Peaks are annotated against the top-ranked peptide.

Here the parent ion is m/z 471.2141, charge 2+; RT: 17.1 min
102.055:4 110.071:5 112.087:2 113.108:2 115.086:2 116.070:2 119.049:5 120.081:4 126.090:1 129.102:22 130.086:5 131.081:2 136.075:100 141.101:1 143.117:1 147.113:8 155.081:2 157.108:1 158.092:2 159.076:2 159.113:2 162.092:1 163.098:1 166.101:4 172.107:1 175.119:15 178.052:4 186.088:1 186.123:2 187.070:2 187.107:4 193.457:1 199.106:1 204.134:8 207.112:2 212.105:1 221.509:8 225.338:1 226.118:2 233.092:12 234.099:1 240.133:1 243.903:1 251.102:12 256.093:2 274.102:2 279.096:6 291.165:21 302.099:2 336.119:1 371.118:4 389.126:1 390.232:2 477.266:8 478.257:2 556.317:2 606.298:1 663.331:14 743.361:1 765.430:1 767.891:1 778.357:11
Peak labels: 136.075 is immonium Y, 129.102 is y1-H2O, 291.165 is y3, 663.331 is y7, 251.102 is a2, 778.357 is y8, 204.134 is y2, 477.266 is y5, 147.113 is y1, 279.096 is b2, 130.086 is y1-NH3, 187.107 is y2-NH3, 102.055 is immonium E, 390.232 is y4, 274.102 is GES internal, 302.099 is DGE internal, 186.123 is y2-H2O, 256.093 is GES-H2O internal, 187.070 is GE internal, 159.076 is GE-CO internal, 336.119 is b3
First choice: YDGESVSGK (confidence 99%)
Monoisotopic mass: 940.4138 Da | Error: -0.2 ppm | Explained intensity: 69% | Observed mass: 940.414 Da | Residues whose order the peaks leave open: none

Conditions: Sample organism: Homo sapiens. The sample: material: colon tissue; method: LC-MS/MS, Q Exactive HF. The spectra were recorded with HCD fragmentation.